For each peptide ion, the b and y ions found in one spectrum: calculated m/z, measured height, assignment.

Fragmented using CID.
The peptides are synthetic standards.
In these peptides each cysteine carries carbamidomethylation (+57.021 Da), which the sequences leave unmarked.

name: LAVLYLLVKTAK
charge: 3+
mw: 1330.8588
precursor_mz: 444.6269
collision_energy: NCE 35
peak_list:
  - [147.113, 1, "y1+"]
  - [185.128, 44, "b2+"]
  - [218.150, 1, "y2+"]
  - [224.150, 1, "y4++"]
  - [273.684, 1, "y5++"]
  - [284.197, 11, "b3+"]
  - [319.198, 3, "y3+"]
  - [330.226, 1, "y6++"]
  - [386.768, 2, "y7++"]
  - [397.281, 3, "b4+"]
  - [447.293, 1, "y4+"]
  - [468.300, 36, "y8++"]
  - [524.842, 100, "y9++"]
  - [546.361, 3, "y5+"]
  - [557.865, 1, "b10++"]
  - [560.344, 1, "b5+"]
  - [609.895, 48, "y11++"]
  - [659.445, 3, "y6+"]
  - [673.428, 1, "b6+"]
  - [772.529, 2, "y7+"]
  - [786.512, 1, "b7+"]
  - [885.581, 1, "b8+"]
  - [935.592, 2, "y8+"]
  - [1013.676, 1, "b9+"]
  - [1048.677, 1, "y9+"]
  - [1114.723, 1, "b10+"]

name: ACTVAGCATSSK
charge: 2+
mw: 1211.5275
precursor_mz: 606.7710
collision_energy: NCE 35
peak_list:
  - [232.075, 15, "b2+"]
  - [234.145, 4, "y2+"]
  - [321.177, 16, "y3+"]
  - [327.150, 1, "y6++"]
  - [333.123, 11, "b3+"]
  - [391.179, 1, "y8++"]
  - [422.225, 24, "y4+"]
  - [432.191, 15, "b4+"]
  - [440.713, 1, "y9++"]
  - [491.237, 6, "y10++"]
  - [493.262, 11, "y5+"]
  - [503.228, 21, "b5+"]
  - [560.250, 7, "b6+"]
  - [571.252, 10, "y11++"]
  - [653.292, 14, "y6+"]
  - [710.314, 100, "y7+"]
  - [720.280, 5, "b7+"]
  - [781.351, 98, "y8+"]
  - [791.317, 12, "b8+"]
  - [880.419, 36, "y9+"]
  - [892.365, 14, "b9+"]
  - [979.397, 6, "b10+"]
  - [981.467, 81, "y10+"]
  - [1066.429, 6, "b11+"]
  - [1141.498, 1, "y11+"]

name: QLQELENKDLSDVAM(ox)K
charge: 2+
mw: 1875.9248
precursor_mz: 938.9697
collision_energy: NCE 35
peak_list:
  - [294.148, 11, "y2+"]
  - [365.185, 40, "y3+"]
  - [370.208, 7, "b3+"]
  - [447.715, 1, "y8++"]
  - [464.254, 100, "y4+"]
  - [492.261, 2, "b8++"]
  - [499.251, 6, "b4+"]
  - [511.763, 2, "y9++"]
  - [549.775, 3, "b9++"]
  - [579.281, 27, "y5+"]
  - [606.317, 3, "b10++"]
  - [612.335, 20, "b5+"]
  - [633.306, 4, "y11++"]
  - [666.313, 43, "y6+"]
  - [689.848, 14, "y12++"]
  - [707.346, 12, "b12++"]
  - [741.378, 20, "b6+"]
  - [754.369, 14, "y13++"]
  - [756.881, 9, "b13++"]
  - [779.397, 88, "y7+"]
  - [792.399, 16, "b14++"]
  - [818.398, 40, "y14++"]
  - [855.421, 10, "b7+"]
  - [865.917, 36, "b15++"]
  - [874.940, 25, "y15++"]
  - [894.424, 75, "y8+"]
  - [983.516, 13, "b8+"]
  - [1022.519, 24, "y9+"]
  - [1098.543, 44, "b9+"]
  - [1136.562, 90, "y10+"]
  - [1211.627, 32, "b10+"]
  - [1265.604, 62, "y11+"]
  - [1298.659, 13, "b11+"]
  - [1378.688, 37, "y12+"]
  - [1413.686, 66, "b12+"]
  - [1507.731, 22, "y13+"]
  - [1512.754, 28, "b13+"]
  - [1583.791, 23, "b14+"]
  - [1635.789, 3, "y14+"]
  - [1730.827, 4, "b15+"]
  - [1748.874, 1, "y15+"]

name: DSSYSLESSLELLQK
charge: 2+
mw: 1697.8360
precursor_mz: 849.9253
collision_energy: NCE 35
peak_list:
  - [275.171, 9, "y2+"]
  - [290.098, 1, "b3+"]
  - [388.255, 33, "y3+"]
  - [453.162, 4, "b4+"]
  - [459.269, 1, "y8++"]
  - [501.340, 54, "y4+"]
  - [540.194, 7, "b5+"]
  - [580.332, 2, "y10++"]
  - [623.848, 2, "y11++"]
  - [630.382, 53, "y5+"]
  - [653.278, 14, "b6+"]
  - [705.380, 8, "y12++"]
  - [743.466, 32, "y6+"]
  - [748.896, 10, "y13++"]
  - [782.320, 28, "b7+"]
  - [792.412, 3, "y14++"]
  - [830.498, 44, "y7+"]
  - [869.352, 9, "b8+"]
  - [917.530, 100, "y8+"]
  - [956.384, 8, "b9+"]
  - [1046.573, 87, "y9+"]
  - [1069.468, 11, "b10+"]
  - [1159.657, 33, "y10+"]
  - [1198.511, 36, "b11+"]
  - [1246.689, 54, "y11+"]
  - [1311.595, 32, "b12+"]
  - [1409.752, 5, "y12+"]
  - [1424.679, 30, "b13+"]
  - [1496.784, 1, "y13+"]
  - [1552.738, 17, "b14+"]

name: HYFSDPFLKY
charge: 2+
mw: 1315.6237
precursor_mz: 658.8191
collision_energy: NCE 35
peak_list:
  - [301.130, 28, "b2+"]
  - [310.176, 16, "y2+"]
  - [334.194, 1, "y5++"]
  - [374.158, 1, "b6++"]
  - [391.708, 1, "y6++"]
  - [423.260, 7, "y3+"]
  - [448.198, 5, "b3+"]
  - [504.235, 4, "b8++"]
  - [535.230, 2, "b4+"]
  - [568.282, 1, "b9++"]
  - [570.329, 1, "y4+"]
  - [590.290, 1, "y9++"]
  - [650.257, 100, "b5+"]
  - [667.381, 58, "y5+"]
  - [747.310, 2, "b6+"]
  - [782.408, 1, "y6+"]
  - [869.440, 6, "y7+"]
  - [894.378, 16, "b7+"]
  - [1007.462, 59, "b8+"]
  - [1016.509, 36, "y8+"]
  - [1135.557, 3, "b9+"]
  - [1179.572, 12, "y9+"]

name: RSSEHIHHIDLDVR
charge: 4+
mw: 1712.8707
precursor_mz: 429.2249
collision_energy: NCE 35
peak_list:
  - [137.597, 1, "y2++"]
  - [166.090, 1, "b3++"]
  - [175.119, 4, "y1+"]
  - [195.111, 1, "y3++"]
  - [230.611, 1, "b4++"]
  - [244.140, 1, "b2+"]
  - [251.653, 3, "y4++"]
  - [274.187, 100, "y2+"]
  - [283.144, 1, "b7+++"]
  - [299.141, 16, "b5++"]
  - [309.166, 1, "y5++"]
  - [328.830, 9, "b8+++"]
  - [331.172, 1, "b3+"]
  - [335.514, 1, "y8+++"]
  - [355.683, 5, "b6++"]
  - [365.708, 5, "y6++"]
  - [366.525, 15, "b9+++"]
  - [373.209, 3, "y9+++"]
  - [389.214, 7, "y3+"]
  - [424.212, 1, "b7++"]
  - [434.238, 3, "y7++"]
  - [442.562, 5, "b11+++"]
  - [460.215, 12, "b4+"]
  - [492.742, 47, "b8++"]
  - [502.298, 21, "y4+"]
  - [502.767, 21, "y8++"]
  - [519.930, 1, "y13+++"]
  - [549.284, 6, "b9++"]
  - [559.309, 6, "y9++"]
  - [597.274, 9, "b5+"]
  - [606.797, 16, "b10++"]
  - [617.325, 32, "y5+"]
  - [627.839, 1, "y10++"]
  - [692.360, 1, "y11++"]
  - [710.358, 5, "b6+"]
  - [720.853, 2, "b12++"]
  - [730.409, 4, "y6+"]
  - [735.876, 1, "y12++"]
  - [770.387, 1, "b13++"]
  - [779.392, 1, "y13++"]
  - [847.417, 5, "b7+"]
  - [867.468, 2, "y7+"]
  - [984.476, 1, "b8+"]
  - [1004.527, 1, "y8+"]

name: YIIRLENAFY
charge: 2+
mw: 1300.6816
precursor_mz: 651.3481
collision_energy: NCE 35
peak_list:
  - [182.081, 1, "y1+"]
  - [277.155, 8, "b2+"]
  - [329.150, 52, "y2+"]
  - [330.216, 5, "b5++"]
  - [390.239, 2, "b3+"]
  - [400.187, 6, "y3+"]
  - [451.758, 3, "b7++"]
  - [456.732, 1, "y7++"]
  - [487.277, 26, "b8++"]
  - [513.274, 2, "y8++"]
  - [514.230, 11, "y4+"]
  - [560.811, 100, "b9++"]
  - [569.816, 4, "y9++"]
  - [643.272, 13, "y5+"]
  - [659.424, 8, "b5+"]
  - [756.356, 3, "y6+"]
  - [788.466, 42, "b6+"]
  - [902.509, 19, "b7+"]
  - [912.457, 6, "y7+"]
  - [973.547, 85, "b8+"]
  - [1025.542, 13, "y8+"]
  - [1120.615, 42, "b9+"]
  - [1138.625, 1, "y9+"]

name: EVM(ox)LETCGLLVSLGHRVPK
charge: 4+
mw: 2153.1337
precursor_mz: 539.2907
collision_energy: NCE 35
peak_list:
  - [167.117, 1, "y4+++"]
  - [172.121, 1, "y3++"]
  - [229.118, 2, "b2+"]
  - [244.166, 2, "y2+"]
  - [250.171, 1, "y4++"]
  - [269.505, 1, "y7+++"]
  - [318.701, 1, "y5++"]
  - [331.538, 1, "y9+++"]
  - [343.234, 1, "y3+"]
  - [347.211, 4, "y6++"]
  - [369.233, 14, "y10+++"]
  - [403.753, 4, "y7++"]
  - [406.928, 7, "y11+++"]
  - [425.935, 16, "y12+++"]
  - [447.269, 20, "y8++"]
  - [479.278, 23, "y13+++"]
  - [489.238, 2, "b4+"]
  - [496.804, 79, "y9++"]
  - [499.335, 1, "y4+"]
  - [512.961, 100, "y14+++"]
  - [553.346, 57, "y10++"]
  - [555.975, 32, "y15+++"]
  - [604.643, 2, "b16+++"]
  - [609.888, 7, "y11++"]
  - [618.280, 6, "b5+"]
  - [636.394, 1, "y5+"]
  - [638.398, 49, "y12++"]
  - [642.682, 44, "y17+++"]
  - [670.017, 2, "b18+++"]
  - [675.704, 1, "y18+++"]
  - [693.415, 2, "y6+"]
  - [718.414, 18, "y13++"]
  - [719.328, 8, "b6+"]
  - [768.938, 15, "y14++"]
  - [806.500, 1, "y7+"]
  - [828.410, 2, "b15++"]
  - [833.459, 2, "y15++"]
  - [879.359, 1, "b7+"]
  - [890.001, 1, "y16++"]
  - [893.532, 1, "y8+"]
  - [906.461, 1, "b16++"]
  - [936.380, 5, "b8+"]
  - [963.519, 1, "y17++"]
  - [992.600, 1, "y9+"]
  - [1004.521, 1, "b18++"]
  - [1013.053, 1, "y18++"]
  - [1049.464, 2, "b9+"]
  - [1162.548, 1, "b10+"]

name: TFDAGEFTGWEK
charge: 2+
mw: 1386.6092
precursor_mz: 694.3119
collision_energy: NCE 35
peak_list:
  - [249.123, 19, "b2+"]
  - [276.155, 7, "y2+"]
  - [364.150, 26, "b3+"]
  - [384.190, 1, "y6++"]
  - [435.187, 17, "b4+"]
  - [462.235, 8, "y3+"]
  - [477.222, 2, "y8++"]
  - [492.209, 6, "b5+"]
  - [519.256, 29, "y4+"]
  - [570.254, 8, "y10++"]
  - [620.304, 26, "y5+"]
  - [621.251, 45, "b6+"]
  - [643.788, 3, "y11++"]
  - [767.372, 43, "y6+"]
  - [768.320, 22, "b7+"]
  - [869.368, 12, "b8+"]
  - [896.415, 18, "y7+"]
  - [926.389, 5, "b9+"]
  - [953.436, 100, "y8+"]
  - [1024.473, 23, "y9+"]
  - [1112.468, 7, "b10+"]
  - [1139.500, 86, "y10+"]
  - [1241.511, 6, "b11+"]
  - [1286.569, 1, "y11+"]

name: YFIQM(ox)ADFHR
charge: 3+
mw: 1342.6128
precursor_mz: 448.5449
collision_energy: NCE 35
peak_list:
  - [156.593, 1, "y2++"]
  - [175.119, 1, "y1+"]
  - [230.127, 3, "y3++"]
  - [287.640, 1, "y4++"]
  - [311.139, 15, "b2+"]
  - [312.178, 5, "y2+"]
  - [323.159, 1, "y5++"]
  - [396.677, 3, "y6++"]
  - [424.223, 2, "b3+"]
  - [459.246, 2, "y3+"]
  - [460.706, 6, "y7++"]
  - [517.248, 100, "y8++"]
  - [552.282, 1, "b4+"]
  - [574.273, 1, "y4+"]
  - [590.782, 22, "y9++"]
  - [645.310, 1, "y5+"]
  - [699.317, 1, "b5+"]
  - [770.354, 1, "b6+"]
  - [792.346, 2, "y6+"]
  - [885.381, 1, "b7+"]
  - [1032.450, 1, "b8+"]
  - [1033.488, 1, "y8+"]